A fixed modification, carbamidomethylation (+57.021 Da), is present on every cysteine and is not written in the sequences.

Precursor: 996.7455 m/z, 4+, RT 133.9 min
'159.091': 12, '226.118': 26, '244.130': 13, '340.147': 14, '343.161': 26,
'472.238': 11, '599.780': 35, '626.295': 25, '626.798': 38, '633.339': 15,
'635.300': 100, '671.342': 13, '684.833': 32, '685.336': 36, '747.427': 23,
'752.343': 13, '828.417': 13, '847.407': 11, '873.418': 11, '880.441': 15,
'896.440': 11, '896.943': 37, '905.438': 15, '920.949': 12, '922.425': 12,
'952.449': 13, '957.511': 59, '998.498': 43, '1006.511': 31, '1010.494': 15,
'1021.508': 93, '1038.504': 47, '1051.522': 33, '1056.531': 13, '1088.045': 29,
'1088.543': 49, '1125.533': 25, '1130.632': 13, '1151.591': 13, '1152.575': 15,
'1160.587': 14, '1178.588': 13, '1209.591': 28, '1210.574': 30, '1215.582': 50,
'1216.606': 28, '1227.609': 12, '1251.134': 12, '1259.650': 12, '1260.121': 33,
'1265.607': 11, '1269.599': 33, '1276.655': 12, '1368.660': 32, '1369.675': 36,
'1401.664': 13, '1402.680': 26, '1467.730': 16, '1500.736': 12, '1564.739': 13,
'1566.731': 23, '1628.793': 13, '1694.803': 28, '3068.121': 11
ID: GSVVESQHQVM[Oxidation]AVVVNEVGNLVQYWGHPQYLTM[Oxidation]PR
Reliability: 99%
Modifications: oxidation on M11 and oxidation on M33
Elemental formula: C176H271N49O53S2
Error: +1.8 ppm
Explained intensity: 67%
Cleavages seen: 18 of 34
Protein: Asparaginase (Bd2485, Q6MKB9)
Residues: 42-76
Protein's organism: Bdellovibrio bacteriovorus
Residues whose order the peaks leave open: G1-V3, V4-E5, S6-Q9, G19-L21, V22-Q23, G26-H27, P28-Y30, L31-R35
Ion assignments:
- y5, 633.339
- y8 +PQY, 1021.508
- y10 +GH, 1215.582
- y11 +W, 1401.664
- y12 +Y, 1564.739
- y14(2+) +VQ, 896.440
- y17(2+) +GNL, 1038.504
- y18(2+) +V, 1088.045
- y19(2+) +E, 1152.575
- y20(2+) +N, 1209.591
- b3 +GSV, 244.130
- b5 +VE, 472.238
- b9, 952.449
- b10 +V, 1051.522
- b11(2+) +M[Oxidation], 599.780
- b12 +A, 1269.599
- b12(2+), 635.300
- b13 +V, 1368.660
- b13(2+), 684.833
- b14 +V, 1467.730
- b17(2+) +VNE, 905.438
- y8-CH4SO, 957.511
- y10-CH4SO, 1151.591
- y12-CH4SO, 1500.736
- y13-CH4SO, 1628.793
- y17-CH4SO(2+), 1006.511
- b3-H2O, 226.118
- b12-H2O(2+), 626.295
- b17-NH3(2+), 896.943
- b21-NH3(2+), 1088.543
- int. VNE, 343.161
- immonium W, 159.091
- b12-H2O(2+) iso1, 626.798
- b13(2+) iso1, 685.336
- b13 iso1, 1369.675

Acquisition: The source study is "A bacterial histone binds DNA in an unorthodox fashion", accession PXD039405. The sample: organism: Bdellovibrio bacteriovorus; material: cells; extract: whole cell extract; method: Q Exactive, HCD, 120 min gradient. The peptides result from digestion with trypsin. The data were collected using HCD fragmentation.